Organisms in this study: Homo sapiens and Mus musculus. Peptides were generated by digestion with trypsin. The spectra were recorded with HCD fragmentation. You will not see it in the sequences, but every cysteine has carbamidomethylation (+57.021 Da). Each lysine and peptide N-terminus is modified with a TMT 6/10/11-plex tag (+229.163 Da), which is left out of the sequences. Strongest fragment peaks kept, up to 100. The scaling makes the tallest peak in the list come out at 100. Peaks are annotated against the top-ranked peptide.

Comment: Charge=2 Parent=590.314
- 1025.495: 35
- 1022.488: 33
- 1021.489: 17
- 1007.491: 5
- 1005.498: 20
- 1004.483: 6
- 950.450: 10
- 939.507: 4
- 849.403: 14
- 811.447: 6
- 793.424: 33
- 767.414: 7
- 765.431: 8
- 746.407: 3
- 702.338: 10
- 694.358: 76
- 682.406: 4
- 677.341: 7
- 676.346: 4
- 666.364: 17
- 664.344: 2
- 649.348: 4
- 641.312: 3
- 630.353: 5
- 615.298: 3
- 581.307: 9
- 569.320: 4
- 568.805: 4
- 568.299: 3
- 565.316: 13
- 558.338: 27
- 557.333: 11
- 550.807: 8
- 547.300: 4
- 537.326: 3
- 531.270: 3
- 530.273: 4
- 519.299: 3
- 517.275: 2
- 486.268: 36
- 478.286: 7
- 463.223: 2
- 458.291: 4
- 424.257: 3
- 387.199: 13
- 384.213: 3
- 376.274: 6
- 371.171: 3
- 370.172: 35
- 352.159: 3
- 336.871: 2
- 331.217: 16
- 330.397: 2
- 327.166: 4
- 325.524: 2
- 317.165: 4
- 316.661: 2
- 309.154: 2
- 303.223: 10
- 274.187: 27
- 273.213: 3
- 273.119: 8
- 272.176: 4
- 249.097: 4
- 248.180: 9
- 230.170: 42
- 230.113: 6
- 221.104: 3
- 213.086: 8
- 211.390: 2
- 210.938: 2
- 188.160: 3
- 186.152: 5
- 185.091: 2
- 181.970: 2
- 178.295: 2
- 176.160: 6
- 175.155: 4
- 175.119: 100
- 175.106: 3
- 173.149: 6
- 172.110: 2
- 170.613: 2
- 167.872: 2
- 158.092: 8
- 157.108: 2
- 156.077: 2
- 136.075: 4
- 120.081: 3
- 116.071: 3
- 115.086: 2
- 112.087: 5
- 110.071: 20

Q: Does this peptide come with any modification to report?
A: None to report.

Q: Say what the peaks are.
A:
175.119	y1
387.199	y3
486.268	y4
615.298	y5
702.338	y6
849.403	y7
331.217	b1
478.286	b2
565.316	b3
694.358	b4
793.424	b5
1005.498	b7
157.108	y1-H2O
158.092	y1-NH3
273.119	y2-NH3
370.172	y3-NH3
547.300	b3-H2O
676.346	b4-H2O
303.223	a1
537.326	a3
666.364	a4
765.431	a5
581.307	prec-H2O^2
185.091	int(PD-CO)
213.086	int(PD)
112.087	Imm-R-NH3
120.081	Imm-F
230.170	tag ion

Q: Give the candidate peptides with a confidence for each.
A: TFSEVPDR
Posterior probability: 99%

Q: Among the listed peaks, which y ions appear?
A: y1, y3, y4, y5, y6 and y7.

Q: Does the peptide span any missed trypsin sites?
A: The peptide contains none.